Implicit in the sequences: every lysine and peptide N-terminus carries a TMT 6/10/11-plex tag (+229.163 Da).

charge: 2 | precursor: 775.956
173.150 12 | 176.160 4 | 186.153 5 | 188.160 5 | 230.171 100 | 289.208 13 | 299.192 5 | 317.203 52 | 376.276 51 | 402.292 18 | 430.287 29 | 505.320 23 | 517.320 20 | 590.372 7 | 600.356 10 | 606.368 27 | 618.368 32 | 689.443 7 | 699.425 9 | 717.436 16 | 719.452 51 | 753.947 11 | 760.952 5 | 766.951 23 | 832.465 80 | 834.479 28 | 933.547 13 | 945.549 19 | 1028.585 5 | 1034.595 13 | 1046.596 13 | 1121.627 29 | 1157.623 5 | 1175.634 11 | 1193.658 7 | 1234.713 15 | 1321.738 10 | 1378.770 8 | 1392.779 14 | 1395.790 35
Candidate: SISTVDLTEK
Confidence: near certain
Calculated monoisotopic mass: 1549.8969 Da
Matched intensity: 85%
Cleavages seen: 9 of 9
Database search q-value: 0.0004
Stretches of unproven order: none
Interpreted peaks: y1 at 376.276 | y2 at 505.320 | y3 at 606.368 | y4 at 719.452 | y5 at 834.479 | y6 at 933.547 | y7 at 1034.595 | y8 at 1121.627 | y9 at 1234.713 | b1 at 317.203 | b2 at 430.287 | b3 at 517.320 | b4 at 618.368 | b5 at 717.436 | b6 at 832.465 | b7 at 945.549 | b8 at 1046.596 | b9 at 1175.634 | b4-H2O at 600.356 | b5-H2O at 699.425 | b8-H2O at 1028.585 | b9-H2O at 1157.623 | a1 at 289.208 | a2 at 402.292 | a4 at 590.372 | a5 at 689.443 | p-H2O++ at 766.951 | cleaved tag at 230.171

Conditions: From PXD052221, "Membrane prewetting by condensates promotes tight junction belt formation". Sample source (organism): Canis lupus familiaris. Sample details: strain: MDCK-II. Proteins were cut into peptides with trypsin. The instrument used was Orbitrap Fusion Lumos.